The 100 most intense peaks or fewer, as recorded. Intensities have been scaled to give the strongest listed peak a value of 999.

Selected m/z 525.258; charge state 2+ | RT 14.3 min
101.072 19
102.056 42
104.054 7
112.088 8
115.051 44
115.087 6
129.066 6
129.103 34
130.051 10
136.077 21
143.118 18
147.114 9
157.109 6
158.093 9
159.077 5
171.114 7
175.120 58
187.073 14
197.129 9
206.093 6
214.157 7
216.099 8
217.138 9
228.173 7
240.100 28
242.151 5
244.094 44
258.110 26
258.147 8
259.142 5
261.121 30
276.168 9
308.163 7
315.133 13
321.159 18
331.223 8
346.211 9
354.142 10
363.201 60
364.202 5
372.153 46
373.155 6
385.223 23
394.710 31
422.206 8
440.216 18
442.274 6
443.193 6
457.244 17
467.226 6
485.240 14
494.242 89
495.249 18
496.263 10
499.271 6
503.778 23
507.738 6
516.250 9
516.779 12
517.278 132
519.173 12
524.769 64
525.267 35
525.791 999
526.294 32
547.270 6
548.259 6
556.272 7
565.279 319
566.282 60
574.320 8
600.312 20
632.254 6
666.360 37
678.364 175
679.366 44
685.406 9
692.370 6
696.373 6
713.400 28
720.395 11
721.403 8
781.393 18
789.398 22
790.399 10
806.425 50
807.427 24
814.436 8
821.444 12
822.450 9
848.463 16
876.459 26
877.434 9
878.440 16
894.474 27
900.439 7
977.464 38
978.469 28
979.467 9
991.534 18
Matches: {"GGEQIAMSTR": "99%"}
Mods: none
Monoisotopic mass: 1048.4971 Da
Protein: Arginine--tRNA ligase (argS, A0A4P6HNX3)
Residues: 370-379
Fragment annotation: 175.120 (y_1); 276.168 (y_2); 363.201 (y_3); 494.242 (y_4); 565.279 (y_5); 678.364 (y_6); 806.425 (y_7); 115.051 (b_2); 244.094 (b_3); 372.153 (b_4); 485.240 (b_5); 556.272 (b_6); 157.109 (y_1-H2O); 158.093 (y_1-NH3); 259.142 (y_2-NH3); 547.270 (y_5-H2O); 789.398 (y_7-NH3); 394.710 (y_7-H2O++); 354.142 (b_4-H2O); 467.226 (b_5-H2O); 216.099 (a_3); 457.244 (a_5); 516.250 (p-H2O++); 159.077 (int. GE-CO); 187.073 (int. GE); 214.157 (int. QI-CO); 240.100 (int. EQ-H2O); 242.151 (int. QI); 258.110 (int. EQ); 315.133 (int. GEQ); 101.072 (imm Q); 102.056 (imm E); 104.054 (imm M); 112.088 (imm R-NH3); 364.202 (y_3 M+1); 373.155 (b_4 M+1); 495.249 (y_4 M+1); 566.282 (y_5 M+1); 679.366 (y_6 M+1); 790.399 (y_7-NH3 M+1); 807.427 (y_7 M+1)

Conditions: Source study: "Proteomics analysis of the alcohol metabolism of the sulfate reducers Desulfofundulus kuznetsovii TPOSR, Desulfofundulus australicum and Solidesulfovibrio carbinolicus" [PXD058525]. The sample: material: cells; genotype: wild type; treatment: electron donor: methanol; dose: 20 mM; medium: sulfate basal medium with cobalt and vitamin B12; time: mid-exponential phase. Protease used: trypsin. Setup: Orbitrap Exploris 480, HCD.